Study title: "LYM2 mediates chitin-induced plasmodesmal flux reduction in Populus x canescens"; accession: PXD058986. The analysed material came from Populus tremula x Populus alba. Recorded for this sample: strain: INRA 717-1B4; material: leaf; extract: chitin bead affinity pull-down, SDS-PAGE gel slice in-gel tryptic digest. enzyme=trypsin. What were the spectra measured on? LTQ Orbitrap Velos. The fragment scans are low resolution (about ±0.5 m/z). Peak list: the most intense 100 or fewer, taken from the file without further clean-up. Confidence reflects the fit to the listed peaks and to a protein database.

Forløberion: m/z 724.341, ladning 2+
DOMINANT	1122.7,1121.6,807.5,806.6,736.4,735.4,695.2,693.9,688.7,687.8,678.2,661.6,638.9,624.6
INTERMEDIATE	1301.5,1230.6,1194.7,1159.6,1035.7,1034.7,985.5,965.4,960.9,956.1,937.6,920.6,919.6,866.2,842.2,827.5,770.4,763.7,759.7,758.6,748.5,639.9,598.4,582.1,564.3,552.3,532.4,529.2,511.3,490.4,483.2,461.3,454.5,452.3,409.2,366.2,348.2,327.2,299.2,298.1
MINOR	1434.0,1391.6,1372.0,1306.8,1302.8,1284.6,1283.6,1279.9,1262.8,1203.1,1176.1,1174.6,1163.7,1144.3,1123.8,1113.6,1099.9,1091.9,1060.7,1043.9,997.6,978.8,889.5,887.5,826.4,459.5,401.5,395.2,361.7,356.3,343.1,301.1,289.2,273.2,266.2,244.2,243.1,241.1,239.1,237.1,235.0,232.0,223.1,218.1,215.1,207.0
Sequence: YYSDLAGPEYAAK
Posterior probability: 98%
Alternatives: none in contention
PTMs: none
Formula: C67H94N14O22
Calculated monoisotopic mass: 1446.6667 Da
Explained intensity: 49%
Cleavages seen: 10 of 12
Residues whose order the peaks leave open: S3-D4, P8-E9
Marked peaks:
735.4 y(7)+
806.6 y(8)+
1121.6 y(11)+
678.2 y(6)+
1122.7 y(11)+ isotope
695.2 b(6)-H2O+
807.5 y(8)+ isotope
736.4 y(7)+ isotope
299.2 a(2)+
564.3 y(5)-NH3+
529.2 b(4)+
770.4 b(7)+
919.6 y(9)+
552.3 y(11)-H2O++
511.3 b(4)-H2O+
1301.5 b(12)+
1230.6 b(11)+
452.3 y(4)+
1159.6 b(10)+
327.2 b(2)+
289.2 y(3)+
1284.6 y(12)+
1283.6 b(12)-H2O+